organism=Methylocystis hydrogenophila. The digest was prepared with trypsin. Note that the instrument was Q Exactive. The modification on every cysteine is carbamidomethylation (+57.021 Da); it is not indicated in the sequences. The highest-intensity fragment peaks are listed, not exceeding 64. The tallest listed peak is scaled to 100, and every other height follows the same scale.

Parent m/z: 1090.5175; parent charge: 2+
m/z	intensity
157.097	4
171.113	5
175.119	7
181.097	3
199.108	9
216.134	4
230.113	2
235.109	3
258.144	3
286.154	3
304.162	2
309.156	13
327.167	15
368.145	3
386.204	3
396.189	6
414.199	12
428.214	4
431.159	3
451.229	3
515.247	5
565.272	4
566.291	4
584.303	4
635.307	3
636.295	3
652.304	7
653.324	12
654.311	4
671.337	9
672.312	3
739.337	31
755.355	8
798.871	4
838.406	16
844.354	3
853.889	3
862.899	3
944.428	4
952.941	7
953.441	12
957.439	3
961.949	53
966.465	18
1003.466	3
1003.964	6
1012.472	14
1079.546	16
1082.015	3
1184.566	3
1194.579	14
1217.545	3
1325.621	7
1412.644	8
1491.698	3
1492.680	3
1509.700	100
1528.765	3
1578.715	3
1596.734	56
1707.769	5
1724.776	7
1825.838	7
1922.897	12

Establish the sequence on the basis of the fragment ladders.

At charge 2+, a precursor m/z of 1090.5175 gives a neutral mass of 2179.020 Da.

y series, C-terminal end first, starting from the mass of water plus a proton (19.018):
y1 175.119: +156.101 = R
y2 304.162: +129.043 = E
y3 451.229: +147.067 = F
y4 565.272: +114.043 = N
y5 652.304: +87.032 = S
y6 739.337: +87.033 = S
y7 838.406: +99.069 = V
y8 966.465: +128.059 = Q
y9 1079.546: +113.081 = L/I
y10 1194.579: +115.033 = D
y11 1325.621: +131.042 = M
y12 1412.644: +87.023 = S
y13 1509.700: +97.056 = P
y14 1596.734: +87.034 = S
y15 1724.776: +128.042 = Q
y16 1825.838: +101.062 = T
y17 1922.897: +97.059 = P
Difference between MH+ and the last y ion: 257.13 = a gap consistent with A + W, or E + K, or R + T

The b series is read from the N-terminus and starts from a proton (1.007):
b 157.097: +156.090 = a gap consistent with R, or G + V
b 258.144: +101.047 = T
b 584.303: +326.159 = an unassigned stretch
b 671.337: +87.034 = S

Combined: [156.090 Da]TPTQSPSMDLQVSSNFER. These steps give only the mass of each gap. Mass does not tell L from I, so L stands for either.

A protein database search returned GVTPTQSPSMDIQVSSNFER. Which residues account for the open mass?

GV weighs 156.090, for the gap of 156.090.
Total: 2179.022 Da calculated, 2179.020 Da from the precursor.

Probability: 99%
Assigned peaks:
175.119: y1
304.162: y2
451.229: y3
565.272: y4
652.304: y5
739.337: y6
838.406: y7
966.465: y8
1079.546: y9
1194.579: y10
1325.621: y11
1412.644: y12
1509.700: y13
755.355: y13++
1596.734: y14
798.871: y14++
1724.776: y15
862.899: y15++
1825.838: y16
1922.897: y17
961.949: y17++
1012.472: y18++
157.097: b2
258.144: b3
584.303: b6
671.337: b7
286.154: y2-H2O
1491.698: y13-H2O
1492.680: y13-NH3
1578.715: y14-H2O
1707.769: y15-NH3
853.889: y15-H2O++
952.941: y17-H2O++
953.441: y17-NH3++
1003.466: y18-H2O++
1003.964: y18-NH3++
566.291: b6-H2O
653.324: b7-H2O
654.311: b7-NH3
1082.015: p-NH3++
171.113: int. TP-CO
181.097: int. TP-H2O
199.108: int. TP
230.113: int. TQ
309.156: int. PTQ-H2O
327.167: int. PTQ
414.199: int. PTQS
428.214: int. TPTQ
431.159: int. PSMD